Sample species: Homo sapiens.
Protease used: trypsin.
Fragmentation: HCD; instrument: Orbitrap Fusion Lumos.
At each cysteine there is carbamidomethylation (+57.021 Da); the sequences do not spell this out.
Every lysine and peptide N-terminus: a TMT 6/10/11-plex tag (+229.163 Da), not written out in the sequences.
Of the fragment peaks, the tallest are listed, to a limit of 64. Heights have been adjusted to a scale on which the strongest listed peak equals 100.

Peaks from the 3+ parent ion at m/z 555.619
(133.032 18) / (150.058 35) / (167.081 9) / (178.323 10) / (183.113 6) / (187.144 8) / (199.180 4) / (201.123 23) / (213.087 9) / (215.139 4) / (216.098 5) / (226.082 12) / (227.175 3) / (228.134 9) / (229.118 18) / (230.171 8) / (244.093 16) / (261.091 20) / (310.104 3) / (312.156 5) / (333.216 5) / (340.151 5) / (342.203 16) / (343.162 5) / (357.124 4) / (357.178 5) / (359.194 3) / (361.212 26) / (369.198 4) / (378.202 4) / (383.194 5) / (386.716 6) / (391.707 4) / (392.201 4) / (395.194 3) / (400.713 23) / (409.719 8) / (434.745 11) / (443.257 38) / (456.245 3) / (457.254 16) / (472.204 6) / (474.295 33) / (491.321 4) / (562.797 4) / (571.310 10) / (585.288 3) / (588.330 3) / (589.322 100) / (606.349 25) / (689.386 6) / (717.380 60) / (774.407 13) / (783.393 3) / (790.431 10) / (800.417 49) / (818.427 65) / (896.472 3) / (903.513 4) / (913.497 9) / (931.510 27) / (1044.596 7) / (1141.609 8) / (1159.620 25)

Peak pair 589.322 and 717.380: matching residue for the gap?
Gap 128.058: glutamine (Q), residue mass 128.059.

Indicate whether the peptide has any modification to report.
Negative.

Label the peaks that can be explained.
150.058 [y1], 361.212 [b1], 474.295 [b2], 589.322 [b3], 717.380 [b4], 818.427 [b5], 931.510 [b6], 1044.596 [b7], 1159.620 [b8], 261.091 [y2-H2O], 571.310 [b3-H2O], 800.417 [b5-H2O], 913.497 [b6-H2O], 1141.609 [b8-H2O], 333.216 [a1], 689.386 [a4], 790.431 [a5], 903.513 [a6], 187.144 [int. TL-CO], 199.180 [int. LL-CO], 201.123 [int. LD-CO], 215.139 [int. TL], 216.098 [int. DQ-CO], 227.175 [int. LL], 228.134 [int. LN], 229.118 [int. LD], 244.093 [int. DQ], 342.203 [int. LLD], 343.162 [int. DLN], 357.178 [int. LDQ], 456.245 [int. LDLN], 472.204 [int. DLNE], 230.171 [intact tag]

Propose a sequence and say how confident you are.
#1 MLDQTLLDLNEM (almost certain)

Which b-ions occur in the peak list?
b1, b2, b3, b4, b5, b6, b7 and b8.

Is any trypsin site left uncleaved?
There are none.

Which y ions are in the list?
y1.